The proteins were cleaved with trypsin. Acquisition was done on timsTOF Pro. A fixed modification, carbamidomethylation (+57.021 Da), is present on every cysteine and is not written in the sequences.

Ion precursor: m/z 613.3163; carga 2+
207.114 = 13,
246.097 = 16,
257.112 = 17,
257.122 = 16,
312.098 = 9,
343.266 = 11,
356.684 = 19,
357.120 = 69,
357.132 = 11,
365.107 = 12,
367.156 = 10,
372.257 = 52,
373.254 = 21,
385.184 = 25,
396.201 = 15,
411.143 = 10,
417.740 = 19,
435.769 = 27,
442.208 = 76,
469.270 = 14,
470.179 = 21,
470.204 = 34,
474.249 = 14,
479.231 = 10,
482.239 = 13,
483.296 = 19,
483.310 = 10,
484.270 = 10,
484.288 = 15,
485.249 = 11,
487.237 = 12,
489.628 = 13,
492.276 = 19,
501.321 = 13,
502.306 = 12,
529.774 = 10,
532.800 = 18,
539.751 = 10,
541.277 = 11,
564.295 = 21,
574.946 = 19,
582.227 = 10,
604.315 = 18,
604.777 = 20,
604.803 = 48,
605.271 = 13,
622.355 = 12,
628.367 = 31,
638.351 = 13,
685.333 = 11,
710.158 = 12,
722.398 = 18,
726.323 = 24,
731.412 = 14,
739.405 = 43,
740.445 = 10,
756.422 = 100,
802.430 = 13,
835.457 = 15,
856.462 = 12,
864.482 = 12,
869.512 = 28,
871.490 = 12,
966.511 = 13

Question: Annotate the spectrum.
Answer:
357.120	b3
372.257	y3
442.208	a4
470.204	b4
483.296	y4-17
492.276	y8(2+)
604.315	parent-18(2+)
604.803	parent-17(2+)
628.367	y5
726.323	b6
739.405	y6-17
756.422	y6
869.512	y7
966.511	y8-17

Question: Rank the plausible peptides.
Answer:
1. (pyro)-QMNLQQQPKK (confidence 99%)

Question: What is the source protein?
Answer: Serine/threonine-protein kinase PAK 1 (Pak1, P35465), residues 299 to 308 (not unique: other genes encoding it, 1).

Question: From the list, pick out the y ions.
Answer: y3, y5, y6, y7 and y8.

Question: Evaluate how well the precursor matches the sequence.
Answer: Using the theoretical m/z of 613.3215, one obtains an error of -8.5 ppm.